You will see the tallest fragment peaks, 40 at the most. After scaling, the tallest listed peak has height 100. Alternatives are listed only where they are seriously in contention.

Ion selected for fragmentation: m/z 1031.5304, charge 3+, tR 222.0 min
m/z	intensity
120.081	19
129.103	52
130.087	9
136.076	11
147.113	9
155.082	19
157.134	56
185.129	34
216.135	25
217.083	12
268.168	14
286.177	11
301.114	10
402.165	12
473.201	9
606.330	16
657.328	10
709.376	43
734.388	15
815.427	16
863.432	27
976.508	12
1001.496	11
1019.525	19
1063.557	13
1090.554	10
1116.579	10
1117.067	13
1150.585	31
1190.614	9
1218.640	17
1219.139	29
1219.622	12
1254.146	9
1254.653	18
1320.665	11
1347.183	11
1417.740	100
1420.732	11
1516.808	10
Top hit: AITDGQAGFGNDTLSKVPGISSIEQGMTGLK
P(correct): 0.99
Share of listed intensity explained: 82%; Backbone bonds with an ion: 14 of 30; Stretches of unproven order: A1-I2, D4-Q6, G8-F9, G10-K16, P18-I20, G26-L30
Explained peaks: {"y(14)": 1417.740, "a(2)": 157.134, "y(1)-H2O": 129.103, "y(14)²⁺": 709.376, "b(2)": 185.129, "y(11)": 1150.585, "y(24)²⁺ 13C": 1219.139, "y(8)": 863.432, "internal-SK": 216.135, "internal-PG": 155.082, "F immonium": 120.081, "y(25)²⁺ 13C": 1254.653, "y(24)²⁺": 1218.640, "y(6)": 606.330, "y(7)": 734.388, "b(3)-H2O": 268.168, "y(10)": 1063.557, "internal-TD": 217.083, "internal-TDGQ": 402.165, "y(9)": 976.508, "b(3)": 286.177, "b(7)": 657.328, "y(22)²⁺": 1116.579, "internal-DGQ": 301.114, "y(15)": 1516.808, "y(1)": 147.113, "y(1)-NH3": 130.087, "y(25)²⁺": 1254.146}

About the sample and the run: Organism(s): Homo sapiens. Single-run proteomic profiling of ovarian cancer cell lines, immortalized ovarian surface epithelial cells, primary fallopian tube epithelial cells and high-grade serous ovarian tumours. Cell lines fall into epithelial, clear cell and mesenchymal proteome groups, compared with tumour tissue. Sample conditions: material: cell line; strain: OVCA433. Protein cleavage by trypsin. These are HCD spectra.